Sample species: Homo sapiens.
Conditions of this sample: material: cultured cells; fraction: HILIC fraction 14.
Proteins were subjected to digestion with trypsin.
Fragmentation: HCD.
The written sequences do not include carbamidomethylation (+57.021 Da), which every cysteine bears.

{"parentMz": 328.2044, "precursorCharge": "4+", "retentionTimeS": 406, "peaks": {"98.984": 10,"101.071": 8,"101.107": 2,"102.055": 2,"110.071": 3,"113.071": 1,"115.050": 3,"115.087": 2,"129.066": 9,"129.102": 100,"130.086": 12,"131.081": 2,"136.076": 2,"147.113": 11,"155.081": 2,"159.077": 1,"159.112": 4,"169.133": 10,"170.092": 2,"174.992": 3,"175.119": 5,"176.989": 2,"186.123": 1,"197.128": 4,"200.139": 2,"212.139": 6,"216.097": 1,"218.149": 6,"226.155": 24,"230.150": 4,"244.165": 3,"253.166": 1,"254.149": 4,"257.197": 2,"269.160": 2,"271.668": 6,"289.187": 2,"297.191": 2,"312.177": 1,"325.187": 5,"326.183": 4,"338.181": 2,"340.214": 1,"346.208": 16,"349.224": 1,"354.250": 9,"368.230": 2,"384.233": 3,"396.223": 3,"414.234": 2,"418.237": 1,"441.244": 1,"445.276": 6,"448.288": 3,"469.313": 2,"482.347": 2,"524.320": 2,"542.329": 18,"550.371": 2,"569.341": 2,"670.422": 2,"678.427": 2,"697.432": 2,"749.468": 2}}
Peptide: AGGTKPKKPVGAAK - high
Modified residues: none
Calculated mass: 1308.7878 Da
Precursor mass error: +0.6 ppm
Neutral mass: 1308.788 Da
Stretches of unproven order: A1-G2, G3-K5, P6-K7
What each peak is:
101.071,a(2)
101.107,imm K
129.066,b(2)
129.102,y(1)-H2O
130.086,y(1)-NH3
147.113,y(1)
200.139,y(2)-H2O
216.097,int GGT
218.149,y(2)
254.149,int PVG
271.668,y(6)++
289.187,y(3)
312.177,b(7)-NH3++
325.187,int PVGA
346.208,y(4)
354.250,int KPK
396.223,int PVGAA
445.276,y(5)
448.288,y(9)++
482.347,int KPKK
542.329,y(6)
550.371,int PKKPV
670.422,y(7)